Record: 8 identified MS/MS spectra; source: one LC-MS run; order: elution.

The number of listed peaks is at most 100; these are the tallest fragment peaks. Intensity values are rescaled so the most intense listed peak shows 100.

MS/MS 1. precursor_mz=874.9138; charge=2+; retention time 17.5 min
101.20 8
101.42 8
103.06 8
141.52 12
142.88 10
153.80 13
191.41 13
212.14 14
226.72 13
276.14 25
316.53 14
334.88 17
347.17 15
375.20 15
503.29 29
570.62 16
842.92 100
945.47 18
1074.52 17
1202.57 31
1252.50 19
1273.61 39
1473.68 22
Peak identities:
842.92  precursor-CH4SO^2
1273.61  y12
1202.57  y11
503.29  y4
276.14  b2
1473.68  y14
945.47  y9
375.20  y3
347.17  b3
212.14  b2-CH4SO
Best match: M(ox)KAEAEQNAAADKAER 0.90
Modified residues: oxidation on M1
Elemental formula: C69H117N23O28S
Calculated monoisotopic mass: 1747.8159 Da
Neutral mass: 1747.813 Da
Residues whose order the peaks leave open: M1-K2, E6-Q7, N8-D12, A14-R16

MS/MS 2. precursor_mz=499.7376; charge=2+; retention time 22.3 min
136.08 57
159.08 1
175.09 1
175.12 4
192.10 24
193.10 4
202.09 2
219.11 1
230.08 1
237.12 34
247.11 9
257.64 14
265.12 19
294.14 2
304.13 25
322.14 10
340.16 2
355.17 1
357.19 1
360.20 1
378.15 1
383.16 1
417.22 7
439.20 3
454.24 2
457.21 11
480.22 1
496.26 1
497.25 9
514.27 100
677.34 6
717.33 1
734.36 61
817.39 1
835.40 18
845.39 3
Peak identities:
514.27  y5
734.36  y7
136.08  Imm-Y
237.12  a2
304.13  b3-H2O
265.12  b2
835.40  y8
257.64  y5^2
322.14  b3
497.25  y5-NH3
247.11  b2-H2O
417.22  y4
677.34  y6
175.12  y1
294.14  a3
340.16  internal-PGGQ
717.33  y7-NH3
817.39  y8-H2O
159.08  internal-TG
360.20  y3
Best match: YTGYPGGQR 0.99
Modified residues: none
Elemental formula: C44H63N13O14
Calculated monoisotopic mass: 997.4617 Da
Neutral mass: 997.461 Da
Residues whose order the peaks leave open: G7-Q8

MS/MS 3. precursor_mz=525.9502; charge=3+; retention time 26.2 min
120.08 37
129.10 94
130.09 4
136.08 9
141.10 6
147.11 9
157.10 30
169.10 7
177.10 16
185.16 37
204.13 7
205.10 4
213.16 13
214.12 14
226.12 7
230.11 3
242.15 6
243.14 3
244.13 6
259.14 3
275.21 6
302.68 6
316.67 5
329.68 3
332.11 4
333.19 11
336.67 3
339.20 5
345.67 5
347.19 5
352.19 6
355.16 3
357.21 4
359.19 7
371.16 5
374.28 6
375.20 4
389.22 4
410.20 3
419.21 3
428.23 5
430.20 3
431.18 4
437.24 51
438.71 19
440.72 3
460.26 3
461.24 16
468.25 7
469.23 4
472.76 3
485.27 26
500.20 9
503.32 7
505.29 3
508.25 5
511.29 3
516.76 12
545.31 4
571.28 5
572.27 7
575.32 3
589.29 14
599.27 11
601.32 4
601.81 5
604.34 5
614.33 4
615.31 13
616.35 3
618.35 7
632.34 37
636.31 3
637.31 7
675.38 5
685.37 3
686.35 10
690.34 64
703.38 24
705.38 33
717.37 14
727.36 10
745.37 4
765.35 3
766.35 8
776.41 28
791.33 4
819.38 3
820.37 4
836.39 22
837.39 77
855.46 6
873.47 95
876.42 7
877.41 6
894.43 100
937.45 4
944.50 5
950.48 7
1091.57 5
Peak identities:
873.47  y8
129.10  y1-H2O
437.24  y8^2
120.08  Imm-F
632.34  b5
705.38  y6
776.41  y7
485.27  b4
703.38  b6
615.31  b5-NH3
599.27  internal-PASDEV
686.35  b6-NH3
500.20  internal-PASDE
147.11  y1
503.32  y4
618.35  y5
226.12  b2-H2O
468.25  b4-NH3
275.21  y2
855.46  y8-H2O
374.28  y3
352.19  b6^2
244.13  b2
339.20  b3-H2O
944.50  y9
428.23  y8-H2O^2
316.67  b5^2
371.16  internal-PASD
601.81  y11-NH3^2
1091.57  y10
675.38  a6
604.34  a5
357.21  b3
614.33  b5-H2O
389.22  internal-IQF
130.09  y1-NH3
431.18  internal-SDEV
601.32  y5-NH3
332.11  internal-SDE
243.14  b4^2
685.37  b6-H2O
460.26  internal-IQFA
472.76  y9^2
Best match: DKIQFAPASDEVKK 0.99
Modified residues: none
Elemental formula: C70H114N18O23
Calculated monoisotopic mass: 1574.8304 Da
Neutral mass: 1574.829 Da
Residues whose order the peaks leave open: D1-K2
Probably mixed in: VIAENFNGGK, charge 2, m/z 524.77; its peaks: y2 204.13, b2 213.16, y4 375.20, y6 636.31, y7 765.35, y8 836.39

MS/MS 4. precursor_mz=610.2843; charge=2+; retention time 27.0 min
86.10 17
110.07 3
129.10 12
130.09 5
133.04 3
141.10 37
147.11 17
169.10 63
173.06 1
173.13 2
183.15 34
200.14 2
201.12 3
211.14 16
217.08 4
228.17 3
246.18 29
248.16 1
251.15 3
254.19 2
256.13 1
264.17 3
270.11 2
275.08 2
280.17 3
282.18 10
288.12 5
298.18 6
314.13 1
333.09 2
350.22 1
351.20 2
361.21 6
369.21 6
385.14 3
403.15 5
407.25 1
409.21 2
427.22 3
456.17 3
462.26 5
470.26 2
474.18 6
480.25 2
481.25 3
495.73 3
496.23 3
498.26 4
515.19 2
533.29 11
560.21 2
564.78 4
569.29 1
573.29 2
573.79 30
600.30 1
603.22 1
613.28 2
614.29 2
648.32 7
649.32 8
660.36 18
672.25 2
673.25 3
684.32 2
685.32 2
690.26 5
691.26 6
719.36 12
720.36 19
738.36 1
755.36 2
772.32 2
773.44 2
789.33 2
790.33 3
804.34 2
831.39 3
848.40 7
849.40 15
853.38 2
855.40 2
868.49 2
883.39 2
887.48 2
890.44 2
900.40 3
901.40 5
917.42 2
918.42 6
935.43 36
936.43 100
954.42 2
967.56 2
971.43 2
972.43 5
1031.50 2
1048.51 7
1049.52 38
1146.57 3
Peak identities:
660.36  y6
147.11  y1
86.10  Imm-L/I
129.10  y1-H2O
130.09  y1-NH3
133.04  Imm-C(cam)
773.44  y7
560.21  b5
887.48  y8
333.09  b3
248.16  y2
173.06  b2
Best match: GDC(cam)NIPESVTK 0.90
Modified residues: carbamidomethylation on C3
Elemental formula: C49H82N14O20S
Calculated monoisotopic mass: 1218.5551 Da
Neutral mass: 1218.554 Da
Residues whose order the peaks leave open: G1-D2, P6-V9
Probably mixed in: APISEADATDVK, charge 2, m/z 608.80; its peaks: b2 169.10, y2 246.18, b3 282.18, y3 361.21, b4 369.21, y4 462.26, b5 498.26, y5 533.29, b6 569.29, y6 648.32, b7 684.32, y7 719.36, b8 755.36, y8 848.40, y9 935.43, b10 971.43, y10 1048.51

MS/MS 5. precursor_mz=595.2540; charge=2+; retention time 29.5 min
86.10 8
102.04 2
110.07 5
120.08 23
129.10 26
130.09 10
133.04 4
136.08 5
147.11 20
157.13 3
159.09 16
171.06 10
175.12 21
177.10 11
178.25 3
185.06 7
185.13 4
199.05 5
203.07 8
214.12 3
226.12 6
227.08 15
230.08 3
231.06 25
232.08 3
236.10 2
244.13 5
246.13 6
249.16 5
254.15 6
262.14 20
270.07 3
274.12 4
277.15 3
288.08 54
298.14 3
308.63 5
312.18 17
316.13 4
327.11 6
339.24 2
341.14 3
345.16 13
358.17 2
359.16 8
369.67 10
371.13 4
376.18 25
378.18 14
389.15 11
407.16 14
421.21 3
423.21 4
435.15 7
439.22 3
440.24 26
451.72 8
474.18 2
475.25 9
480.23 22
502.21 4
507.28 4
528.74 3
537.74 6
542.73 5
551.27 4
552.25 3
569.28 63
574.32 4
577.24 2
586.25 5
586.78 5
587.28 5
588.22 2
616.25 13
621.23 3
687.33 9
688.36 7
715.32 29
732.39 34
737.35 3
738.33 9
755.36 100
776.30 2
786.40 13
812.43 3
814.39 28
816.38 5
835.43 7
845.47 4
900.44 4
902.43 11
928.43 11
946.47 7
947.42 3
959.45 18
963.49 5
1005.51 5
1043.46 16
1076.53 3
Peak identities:
755.36  y5
569.28  y4
288.08  b3
440.24  y3
231.06  b2
120.08  Imm-F
480.23  y7^2
175.12  y1
959.45  y7
312.18  y2
159.09  Imm-W
378.18  y5^2
407.16  a4
902.43  y6
369.67  y5-NH3^2
738.33  y5-NH3
203.07  a2
451.72  y6^2
435.15  b4
537.74  y8^2
110.07  Imm-H
586.25  precursor-H2O^2
423.21  y3-NH3
316.13  internal-WE
551.27  y4-H2O
552.25  y4-NH3
737.35  y5-H2O
270.07  b3-H2O
621.23  b5
528.74  y8-H2O^2
Best match: DDGFWEQHR 0.99
Modified residues: none
Elemental formula: C52H68N16O17
Calculated monoisotopic mass: 1188.4948 Da
Neutral mass: 1188.493 Da
Residues whose order the peaks leave open: none
Probably mixed in: IAC(cam)IPQSVSSK, charge 2, m/z 595.31; its peaks: y1 147.11, b2 185.13, b3 345.16, y5 507.28, y7 732.39, y8 845.47, y9 1005.51, y10 1076.53

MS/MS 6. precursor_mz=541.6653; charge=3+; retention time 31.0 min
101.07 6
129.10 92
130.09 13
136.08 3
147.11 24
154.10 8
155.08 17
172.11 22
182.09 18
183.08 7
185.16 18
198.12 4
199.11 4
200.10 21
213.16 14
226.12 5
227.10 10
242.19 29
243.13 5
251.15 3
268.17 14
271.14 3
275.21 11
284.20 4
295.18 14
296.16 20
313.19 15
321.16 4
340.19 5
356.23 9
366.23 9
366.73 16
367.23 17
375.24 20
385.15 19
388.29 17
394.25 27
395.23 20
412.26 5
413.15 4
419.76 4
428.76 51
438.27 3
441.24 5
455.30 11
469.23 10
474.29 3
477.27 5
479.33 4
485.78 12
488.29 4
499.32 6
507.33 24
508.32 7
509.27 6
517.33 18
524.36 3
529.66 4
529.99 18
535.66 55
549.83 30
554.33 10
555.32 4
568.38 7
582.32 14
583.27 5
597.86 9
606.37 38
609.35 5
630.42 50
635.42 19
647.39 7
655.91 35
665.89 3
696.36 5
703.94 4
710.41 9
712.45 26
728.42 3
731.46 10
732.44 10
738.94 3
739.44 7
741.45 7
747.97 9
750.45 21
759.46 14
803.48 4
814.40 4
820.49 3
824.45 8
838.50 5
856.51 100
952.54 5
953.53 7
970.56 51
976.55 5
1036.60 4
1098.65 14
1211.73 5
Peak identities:
856.51  y7
129.10  y1-H2O
535.66  precursor-H2O^3
970.56  y8
428.76  y7^2
630.42  y5
606.37  y10^2
655.91  y11^2
549.83  y9^2
242.19  internal-LK
394.25  b4-H2O
712.45  y12^2
147.11  y1
507.33  b5-H2O
172.11  a2
750.45  b7-NH3
200.10  b2
375.24  b7-H2O^2
395.23  b4-NH3
296.16  b3-NH3
635.42  b6-H2O
182.09  b2-H2O
185.16  internal-IV-CO
517.33  y4
388.29  y3
313.19  b3
759.46  y6
1098.65  y9
582.32  internal-PELEL
213.16  internal-IV
295.18  b3-H2O
130.09  y1-NH3
485.78  y8^2
275.21  y2
455.30  internal-VLKN
469.23  internal-PELE
227.10  internal-PE
710.41  internal-PELELK
747.97  y13^2
597.86  y10-NH3^2
356.23  internal-LKN
647.39  y11-NH3^2
183.08  b2-NH3
953.53  y8-NH3
741.45  y6-H2O
508.32  b5-NH3
499.32  y4-H2O
101.07  a1
477.27  y8-NH3^2
1211.73  y10
340.19  internal-PEL
838.50  y7-H2O
243.13  internal-EL
952.54  y8-H2O
976.55  b9-NH3
412.26  b4
609.35  b11-H2O^2
488.29  b9-H2O^2
199.11  internal-PE-CO
419.76  y7-H2O^2
703.94  y12-NH3^2
284.20  internal-AIV
738.94  b13^2
665.89  b12-H2O^2
Best match: QAIVLKNPELELKK 0.99
Modified residues: none
Elemental formula: C74H131N19O21
Calculated monoisotopic mass: 1621.9767 Da
Neutral mass: 1621.974 Da
Residues whose order the peaks leave open: none

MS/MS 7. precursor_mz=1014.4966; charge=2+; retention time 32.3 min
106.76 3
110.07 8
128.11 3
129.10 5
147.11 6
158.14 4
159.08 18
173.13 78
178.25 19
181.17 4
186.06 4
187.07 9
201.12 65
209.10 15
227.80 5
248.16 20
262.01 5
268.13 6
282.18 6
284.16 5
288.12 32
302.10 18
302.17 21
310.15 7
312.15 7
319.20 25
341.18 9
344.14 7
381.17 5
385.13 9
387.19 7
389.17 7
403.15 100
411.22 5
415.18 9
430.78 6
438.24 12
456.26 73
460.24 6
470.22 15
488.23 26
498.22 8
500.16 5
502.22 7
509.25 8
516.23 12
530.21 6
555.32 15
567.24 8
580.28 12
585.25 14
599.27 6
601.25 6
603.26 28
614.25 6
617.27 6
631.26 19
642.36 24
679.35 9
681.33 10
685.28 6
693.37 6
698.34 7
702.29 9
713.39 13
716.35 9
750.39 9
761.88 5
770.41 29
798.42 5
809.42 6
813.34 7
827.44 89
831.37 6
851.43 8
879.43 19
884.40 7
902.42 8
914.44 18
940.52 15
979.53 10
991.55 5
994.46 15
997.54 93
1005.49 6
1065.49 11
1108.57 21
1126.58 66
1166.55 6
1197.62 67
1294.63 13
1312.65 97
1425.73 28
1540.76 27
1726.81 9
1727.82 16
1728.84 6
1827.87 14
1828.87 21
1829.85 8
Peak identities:
403.15  internal-TGED
1312.65  y14
997.54  y11
827.44  y9
173.13  a2
456.26  y4
1197.62  y13
1126.58  y12
201.12  b2
288.12  internal-TGE
770.41  y8
1425.73  y15
603.26  b6
1540.76  y16
488.23  b5
319.20  y3
642.36  y6
1828.87  y19 iso1
1108.57  y12-H2O
302.17  b3
248.16  y2
159.08  internal-TG
302.10  internal-GED
914.44  y19^2
1727.82  y18 iso1
470.22  b5-H2O
940.52  y10
209.10  internal-HA
555.32  y5
1827.87  y19
585.25  b6-H2O
713.39  y7
1294.63  y14-H2O
438.24  y4-H2O
979.53  y11-H2O
1726.81  y18
341.18  b4-H2O
187.07  internal-GE
716.35  b7
415.18  internal-GEDI
902.42  b9
110.07  Imm-H
884.40  b9-H2O
310.15  internal-HAT
698.34  b7-H2O
387.19  internal-VTGE
344.14  internal-DID
1005.49  precursor-H2O^2
147.11  y1
809.42  y9-H2O
460.24  a5
831.37  b8
761.88  y16-H2O^2
284.16  b3-H2O
129.10  y1-H2O
Best match: TVTGEDIDAEGLGGASVHATK 0.99
Modified residues: none
Elemental formula: C84H138N24O34
Calculated monoisotopic mass: 2026.9807 Da
Neutral mass: 2026.979 Da
Residues whose order the peaks leave open: T1-V2, G4-E5

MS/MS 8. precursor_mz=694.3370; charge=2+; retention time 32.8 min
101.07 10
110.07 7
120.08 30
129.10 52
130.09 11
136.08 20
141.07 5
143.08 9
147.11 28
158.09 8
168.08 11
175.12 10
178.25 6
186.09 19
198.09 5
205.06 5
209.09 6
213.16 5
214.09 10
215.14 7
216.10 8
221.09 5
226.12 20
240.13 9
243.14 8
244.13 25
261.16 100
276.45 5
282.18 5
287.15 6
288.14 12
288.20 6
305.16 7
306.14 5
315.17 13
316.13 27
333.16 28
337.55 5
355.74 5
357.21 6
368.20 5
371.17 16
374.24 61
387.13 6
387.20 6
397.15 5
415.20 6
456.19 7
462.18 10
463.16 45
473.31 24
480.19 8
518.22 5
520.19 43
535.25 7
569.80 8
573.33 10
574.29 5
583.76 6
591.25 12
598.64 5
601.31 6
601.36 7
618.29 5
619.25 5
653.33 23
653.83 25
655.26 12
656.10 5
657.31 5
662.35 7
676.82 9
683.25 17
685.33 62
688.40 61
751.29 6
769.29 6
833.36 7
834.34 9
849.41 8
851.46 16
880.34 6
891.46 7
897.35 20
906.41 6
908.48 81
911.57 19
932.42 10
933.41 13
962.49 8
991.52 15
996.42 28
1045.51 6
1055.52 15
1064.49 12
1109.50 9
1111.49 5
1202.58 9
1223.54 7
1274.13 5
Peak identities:
261.16  y2
908.48  y8
685.33  precursor-H2O^2
374.24  y3
688.40  y6
129.10  y1-H2O
463.16  b4-NH3
520.19  b5-NH3
120.08  Imm-F
147.11  y1
333.16  b3
996.42  b9-H2O
316.13  b3-NH3
244.13  y2-NH3
473.31  y4
897.35  b8-H2O
136.08  Imm-Y
186.09  b2
683.25  b6-NH3
851.46  y7
991.52  y9-CH4SO
1055.52  y9
315.17  internal-SQV
130.09  y1-NH3
168.08  b2-H2O
462.18  b4-H2O
101.07  a1
1109.50  b10-H2O
1202.58  y10
216.10  internal-SQ
243.14  y2-H2O
158.09  a2
480.19  b4
601.36  y5
891.46  y8-NH3
305.16  a3
357.21  y3-NH3
769.29  b7-H2O
213.16  internal-VI
198.09  internal-SQ-H2O
205.06  internal-M(ox)G
221.09  internal-GY
Best match: QGFM(ox)GYSQVINK 0.99
Modified residues: oxidation on M4
Elemental formula: C61H94N16O19S
Calculated monoisotopic mass: 1386.6602 Da
Neutral mass: 1386.659 Da
Residues whose order the peaks leave open: Q1-G2

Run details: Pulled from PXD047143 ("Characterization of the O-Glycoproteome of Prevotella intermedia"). The sample derives from Prevotella intermedia ATCC 25611 = DSM 20706. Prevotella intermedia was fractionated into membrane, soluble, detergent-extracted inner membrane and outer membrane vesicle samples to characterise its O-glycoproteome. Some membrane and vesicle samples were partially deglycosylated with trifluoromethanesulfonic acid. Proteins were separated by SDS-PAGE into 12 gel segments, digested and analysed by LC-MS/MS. Sample conditions: strain: ATCC 25611. Protease: trypsin. Analysis was carried out on Orbitrap Fusion Lumos.